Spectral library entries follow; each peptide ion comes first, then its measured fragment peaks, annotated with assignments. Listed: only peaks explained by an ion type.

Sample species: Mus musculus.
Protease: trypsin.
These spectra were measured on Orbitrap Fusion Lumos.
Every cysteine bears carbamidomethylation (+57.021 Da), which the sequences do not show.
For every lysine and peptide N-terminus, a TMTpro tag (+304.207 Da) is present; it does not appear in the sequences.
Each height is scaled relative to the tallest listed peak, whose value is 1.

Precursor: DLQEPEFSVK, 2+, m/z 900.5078
227.103 [0.137] internal-EP
305.216 [0.256] cleaved tag
374.172 [0.069] internal-PEF
420.243 [1.000] b1
451.322 [0.687] y1
505.334 [0.108] a2
533.329 [0.350] b2
550.392 [0.210] y2
633.393 [0.196] a3
637.423 [0.260] y3
661.387 [0.612] b3
762.434 [0.229] a4
784.499 [0.178] y4
790.432 [0.818] b4
1010.588 [0.389] y6
1011.590 [0.491] y6 M+1
1016.527 [0.146] b6
1233.609 [0.071] b8-NH3
Posterior probability: 99%

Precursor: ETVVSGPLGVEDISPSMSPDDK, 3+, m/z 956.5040
157.098 [0.196] internal-GV
167.083 [0.161] internal-SP-H2O
185.091 [0.185] internal-SP
268.169 [0.159] internal-GPL
434.259 [0.268] b1
451.322 [0.509] y1
535.309 [0.250] b2
566.345 [0.226] y2
634.376 [0.615] b3
733.439 [1.000] b4
778.427 [0.686] y4
820.485 [0.305] b5
859.492 [0.285] b6-H2O
865.465 [0.347] y5
877.496 [0.838] b6
1087.634 [0.188] b8
1180.605 [0.344] y8
Posterior probability: 99%

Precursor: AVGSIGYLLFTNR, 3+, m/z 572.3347
136.076 [1.000] Y immonium
175.120 [0.240] y1
532.346 [0.281] b3
537.283 [0.414] y4
619.378 [0.647] b4
650.366 [0.693] y5
763.452 [0.309] y6
789.489 [0.770] b6
Posterior probability: 99%

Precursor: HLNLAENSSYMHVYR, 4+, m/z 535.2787
102.056 [0.123] E immonium
110.072 [0.951] H immonium
112.087 [0.121] R-NH3 immonium
136.076 [0.650] Y immonium
175.120 [0.544] y1
200.142 [0.161] internal-LN-CO
221.641 [0.340] b1²⁺
228.136 [0.130] internal-LN
237.137 [0.148] internal-HV
278.185 [0.144] b2²⁺
287.662 [0.184] y4²⁺
305.214 [0.226] cleaved tag
335.203 [0.798] b3²⁺
338.182 [0.180] y2
391.750 [0.265] b4²⁺
414.283 [0.275] a1
427.265 [0.178] b5²⁺
437.254 [0.291] y3
442.275 [1.000] b1
555.358 [0.140] b2
574.312 [0.389] y4
705.349 [0.289] y5
868.424 [0.203] y6
1042.489 [0.160] y8
Posterior probability: 99%